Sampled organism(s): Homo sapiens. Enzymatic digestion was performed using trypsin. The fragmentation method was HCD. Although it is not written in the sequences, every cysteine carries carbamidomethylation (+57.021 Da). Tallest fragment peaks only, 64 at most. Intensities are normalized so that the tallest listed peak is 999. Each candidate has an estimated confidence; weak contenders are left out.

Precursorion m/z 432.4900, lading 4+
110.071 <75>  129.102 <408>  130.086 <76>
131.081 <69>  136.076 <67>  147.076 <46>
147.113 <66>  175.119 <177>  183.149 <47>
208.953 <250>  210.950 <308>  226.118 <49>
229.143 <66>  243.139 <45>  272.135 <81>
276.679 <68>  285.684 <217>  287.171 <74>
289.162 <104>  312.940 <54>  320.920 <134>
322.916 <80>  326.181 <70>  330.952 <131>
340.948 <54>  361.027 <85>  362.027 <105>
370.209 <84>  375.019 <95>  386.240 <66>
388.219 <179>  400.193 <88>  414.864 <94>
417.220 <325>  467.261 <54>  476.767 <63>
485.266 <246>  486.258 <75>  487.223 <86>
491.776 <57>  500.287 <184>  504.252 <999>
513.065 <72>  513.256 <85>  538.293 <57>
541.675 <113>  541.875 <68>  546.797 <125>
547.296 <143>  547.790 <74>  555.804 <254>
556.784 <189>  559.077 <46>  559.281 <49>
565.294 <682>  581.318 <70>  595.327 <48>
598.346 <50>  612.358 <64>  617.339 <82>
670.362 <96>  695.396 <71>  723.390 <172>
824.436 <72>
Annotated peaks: a(2)+ = 131.081; y(1)+ = 175.119; b(5)++ = 243.139; y(2)-NH3+ = 272.135; b(3)+ = 287.171; y(2)+ = 289.162; b(4)-H2O+ = 370.209; b(4)+ = 388.219; y(3)-NH3+ = 400.193; y(3)+ = 417.220; b(5)-H2O+ = 467.261; y(4)-NH3+ = 487.223; b(9)++ = 491.776; y(4)+ = 504.252; internal NRNQ = 513.256; b(10)-H2O++ = 546.797; b(10)-NH3++ = 547.296; b(10)++ = 555.804; y(9)-NH3++ = 556.784; y(9)++ = 565.294; internal PINRN = 595.327; y(5)+ = 617.339; y(11)++ = 670.362; internal PINRNQ = 723.390
Top candidate: GTKTPINRNQLSQNR [almost certain]
Modifications: none
Formula: C70H123N27O24
Calculated monoisotopic mass: 1725.9234 Da
Explained intensity: 51%
Protein's organism: Homo sapiens